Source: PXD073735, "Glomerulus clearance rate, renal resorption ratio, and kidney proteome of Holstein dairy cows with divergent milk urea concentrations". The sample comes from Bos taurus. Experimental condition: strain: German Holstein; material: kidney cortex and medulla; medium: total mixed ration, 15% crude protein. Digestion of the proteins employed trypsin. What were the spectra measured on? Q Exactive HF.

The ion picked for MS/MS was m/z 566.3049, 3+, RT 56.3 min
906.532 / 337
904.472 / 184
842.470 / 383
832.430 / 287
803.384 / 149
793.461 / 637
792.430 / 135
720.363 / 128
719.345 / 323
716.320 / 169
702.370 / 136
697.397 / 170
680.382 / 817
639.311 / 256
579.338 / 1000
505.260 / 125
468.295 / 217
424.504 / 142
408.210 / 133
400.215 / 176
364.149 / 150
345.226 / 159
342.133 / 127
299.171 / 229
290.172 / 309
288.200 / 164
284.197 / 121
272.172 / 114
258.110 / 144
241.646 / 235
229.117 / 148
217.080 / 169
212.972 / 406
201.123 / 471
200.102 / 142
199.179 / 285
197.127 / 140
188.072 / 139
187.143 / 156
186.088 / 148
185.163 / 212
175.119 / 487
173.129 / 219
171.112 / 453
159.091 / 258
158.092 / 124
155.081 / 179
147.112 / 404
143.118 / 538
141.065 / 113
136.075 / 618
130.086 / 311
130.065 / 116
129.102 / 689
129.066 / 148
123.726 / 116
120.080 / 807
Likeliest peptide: VAQETDFLITPHVAR
Reliability: almost certain
Competing matches: none close
Mods: none
Molecular formula: C76H121N21O23
Monoisotopic mass: 1695.8944 Da
Precursor error: -0.9 ppm
Intensity explained: 38%
Backbone bonds with an ion: 8 of 14
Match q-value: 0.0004
Taxon: Bos taurus
Assigned peaks:
906.532 / 337 ?
904.472 / 184 ?
842.470 / 383 ?
832.430 / 287 ?
803.384 / 149 ?
793.461 / 637 y7
792.430 / 135 ?
720.363 / 128 ?
719.345 / 323 ?
716.320 / 169 ?
702.370 / 136 ?
697.397 / 170 ?
680.382 / 817 y6
639.311 / 256 ?
579.338 / 1000 y5
505.260 / 125 ?
468.295 / 217 ?
424.504 / 142 ?
408.210 / 133 ?
400.215 / 176 ?
364.149 / 150 internal TDF
345.226 / 159 y3
342.133 / 127 ?
299.171 / 229 b3
290.172 / 309 y5++
288.200 / 164 ?
284.197 / 121 ?
272.172 / 114 ?
258.110 / 144 ?
241.646 / 235 y4++
229.117 / 148 ?
217.080 / 169 ?
212.972 / 406 ?
201.123 / 471 ?
200.102 / 142 ?
199.179 / 285 ?
197.127 / 140 ?
188.072 / 139 ?
187.143 / 156 ?
186.088 / 148 ?
185.163 / 212 ?
175.119 / 487 y1
173.129 / 219 ?
171.112 / 453 b2
159.091 / 258 ?
158.092 / 124 y1-NH3
155.081 / 179 ?
147.112 / 404 ?
143.118 / 538 a2
141.065 / 113 ?
136.075 / 618 ?
130.086 / 311 ?
130.065 / 116 ?
129.102 / 689 ?
129.066 / 148 ?
123.726 / 116 ?
120.080 / 807 imm(F)